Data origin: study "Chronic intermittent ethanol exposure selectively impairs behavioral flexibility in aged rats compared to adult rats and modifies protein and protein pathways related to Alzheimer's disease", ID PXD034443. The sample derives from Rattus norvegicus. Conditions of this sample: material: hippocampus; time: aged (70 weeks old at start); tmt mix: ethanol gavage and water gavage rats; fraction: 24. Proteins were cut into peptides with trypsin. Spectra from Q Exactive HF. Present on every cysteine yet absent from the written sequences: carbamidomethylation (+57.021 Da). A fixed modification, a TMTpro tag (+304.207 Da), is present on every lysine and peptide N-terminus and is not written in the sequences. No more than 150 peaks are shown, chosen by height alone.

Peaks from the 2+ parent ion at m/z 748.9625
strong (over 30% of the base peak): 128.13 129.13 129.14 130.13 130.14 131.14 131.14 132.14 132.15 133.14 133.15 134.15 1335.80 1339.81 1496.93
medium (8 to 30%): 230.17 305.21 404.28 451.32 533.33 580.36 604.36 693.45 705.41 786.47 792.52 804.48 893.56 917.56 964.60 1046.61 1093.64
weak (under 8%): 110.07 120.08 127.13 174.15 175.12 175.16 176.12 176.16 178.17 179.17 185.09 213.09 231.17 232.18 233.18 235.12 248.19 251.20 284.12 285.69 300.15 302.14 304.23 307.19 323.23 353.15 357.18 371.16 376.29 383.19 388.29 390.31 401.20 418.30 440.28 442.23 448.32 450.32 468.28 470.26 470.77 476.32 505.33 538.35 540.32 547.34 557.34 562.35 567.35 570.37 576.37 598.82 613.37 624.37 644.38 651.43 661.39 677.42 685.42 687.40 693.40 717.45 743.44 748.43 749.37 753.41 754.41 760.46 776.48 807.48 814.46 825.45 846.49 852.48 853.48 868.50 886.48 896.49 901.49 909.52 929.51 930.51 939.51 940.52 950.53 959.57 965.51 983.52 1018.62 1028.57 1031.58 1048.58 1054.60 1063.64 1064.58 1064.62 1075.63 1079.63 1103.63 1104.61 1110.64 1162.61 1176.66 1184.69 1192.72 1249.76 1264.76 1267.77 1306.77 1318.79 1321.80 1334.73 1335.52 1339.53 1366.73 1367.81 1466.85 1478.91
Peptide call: VEATVIEK (confidence 99%)
Elemental formula: C55[13C]14H119N11[15N]4O20
Calculated monoisotopic mass: 1495.9107 Da
Intensity explained: 70%
Organism: Rattus norvegicus
Assignments: 451.32 = y1, 580.36 = y2, 693.45 = y3, 792.52 = y4, 893.56 = y5, 964.60 = y6, 1093.64 = y7, 404.28 = b1, 533.33 = b2, 604.36 = b3, 705.41 = b4, 804.48 = b5, 917.56 = b6, 1046.61 = b7, 562.35 = y2-H2O, 1075.63 = y7-H2O, 687.40 = b4-H2O, 786.47 = b5-H2O, 376.29 = a1, 505.33 = a2, 576.37 = a3, 677.42 = a4, 776.48 = a5, 284.12 = int. EAT-H2O, 302.14 = int. EAT, 401.20 = int. EATV, 305.21 = whole tag, 127.13 = tag reporter, 128.13 = tag reporter, 129.13 = tag reporter, 129.14 = tag reporter, 130.13 = tag reporter, 130.14 = tag reporter, 131.14 = tag reporter, 131.14 = tag reporter, 132.14 = tag reporter, 132.15 = tag reporter, 133.14 = tag reporter, 133.15 = tag reporter, 134.15 = tag reporter